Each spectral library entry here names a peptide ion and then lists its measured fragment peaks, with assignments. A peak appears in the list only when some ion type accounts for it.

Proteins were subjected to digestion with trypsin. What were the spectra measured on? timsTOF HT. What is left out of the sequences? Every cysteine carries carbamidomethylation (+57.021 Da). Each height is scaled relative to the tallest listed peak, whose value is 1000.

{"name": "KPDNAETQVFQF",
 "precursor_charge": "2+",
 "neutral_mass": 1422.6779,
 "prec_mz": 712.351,
 "mzs": [276.134,294.144,424.186,441.209,442.717,509.234,526.260,540.287,557.257,655.306,738.342,756.351,866.406,884.412,955.482,965.468,983.478,1112.536,1130.547,1241.579,1258.620,1423.690],
 "intensities": [272,110,239,132,49,46,46,26,47,266,78,104,71,613,34,68,1000,49,630,110,180,235],
 "ann": ["y2-H2O","y2","y3-NH3","y3","b8 2+","b5-NH3","b5","y4","b10-NH3 2+","b6","b7-H2O","b7","b8-H2O","b8","a9","b9-H2O","b9","b10-H2O","b10","b11-NH3","b11","precursor"]}
Confidence in the match: 99%

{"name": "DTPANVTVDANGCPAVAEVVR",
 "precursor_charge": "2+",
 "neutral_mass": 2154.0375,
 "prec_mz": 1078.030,
 "mzs": [502.297,570.291,573.339,598.278,682.301,699.336,780.389,798.409,840.493,913.434,1057.540,1155.541,1456.699,1938.961,2155.046],
 "intensities": [21,16,83,40,35,38,30,17,86,22,28,16,16,227,1000],
 "ann": ["y4","a6","y5","b6","b7-NH3","b7","b8-H2O","b8","y8","b9","y10","b12","y14","y19","precursor"]}
Confidence in the match: 99%

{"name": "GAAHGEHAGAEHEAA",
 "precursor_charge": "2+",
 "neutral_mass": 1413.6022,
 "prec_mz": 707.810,
 "mzs": [337.161,427.197,523.226,608.257,663.286,698.805,755.324,892.393,988.421,1078.465,1125.486,1215.525,1254.527,1286.560,1414.615],
 "intensities": [12,11,12,24,66,32,12,11,15,10,65,23,124,17,1000],
 "ann": ["b4","y4","b6","y12 2+","b14 2+","precursor-H2O 2+","y8","y9","b11","y11","b12","y12","b13","y13","precursor"]}
Confidence in the match: 99%